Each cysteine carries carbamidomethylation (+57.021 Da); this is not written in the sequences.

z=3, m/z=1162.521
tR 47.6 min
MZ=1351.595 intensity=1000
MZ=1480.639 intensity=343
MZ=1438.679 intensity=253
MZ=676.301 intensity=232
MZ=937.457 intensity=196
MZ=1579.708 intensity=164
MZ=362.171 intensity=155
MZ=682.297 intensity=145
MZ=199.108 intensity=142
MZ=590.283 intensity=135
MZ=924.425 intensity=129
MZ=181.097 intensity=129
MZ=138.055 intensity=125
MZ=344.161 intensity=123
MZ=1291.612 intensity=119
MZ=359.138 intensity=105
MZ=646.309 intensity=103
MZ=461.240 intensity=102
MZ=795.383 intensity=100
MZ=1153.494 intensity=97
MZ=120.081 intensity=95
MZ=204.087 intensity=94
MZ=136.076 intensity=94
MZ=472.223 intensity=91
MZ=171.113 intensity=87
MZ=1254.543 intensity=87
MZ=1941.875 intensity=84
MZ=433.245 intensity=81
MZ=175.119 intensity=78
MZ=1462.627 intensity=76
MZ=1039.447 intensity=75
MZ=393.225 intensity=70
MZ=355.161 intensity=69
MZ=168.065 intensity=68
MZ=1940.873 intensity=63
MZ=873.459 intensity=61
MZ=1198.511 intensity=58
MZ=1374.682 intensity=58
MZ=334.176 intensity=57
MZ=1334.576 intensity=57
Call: LCM[+31.9898]AALSHQPQEFPTYVEPTNDEICEAFR [35%]
Measured neutral mass: 3484.541 Da
Fragment matches:
120.081	imm(F)
136.076	imm(Y)
171.113	int. PT-CO
175.119	y(1)
181.097	int. PT-H2O
199.108	int. PT
344.161	int. PTY-H2O
355.161	int. PQE
362.171	int. PTY
393.225	y(3)
461.240	int. PTYV
590.283	int. PTYVE
676.301	y(11)^2
682.297	y(5)
795.383	y(6)
924.425	y(7)
1039.447	y(8)
1153.494	y(9)
1254.543	y(10)
1334.576	y(11)-NH3
1351.595	y(11)
1462.627	y(12)-H2O
1480.639	y(12)
1579.708	y(13)
1940.873	y(16)
1941.875	y(16) isotope

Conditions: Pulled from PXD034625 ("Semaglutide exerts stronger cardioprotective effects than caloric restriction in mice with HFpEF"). The sample was obtained from Mus musculus. Sample conditions: material: blood plasma. The proteins underwent trypsin digestion. Ions fragmented via HCD.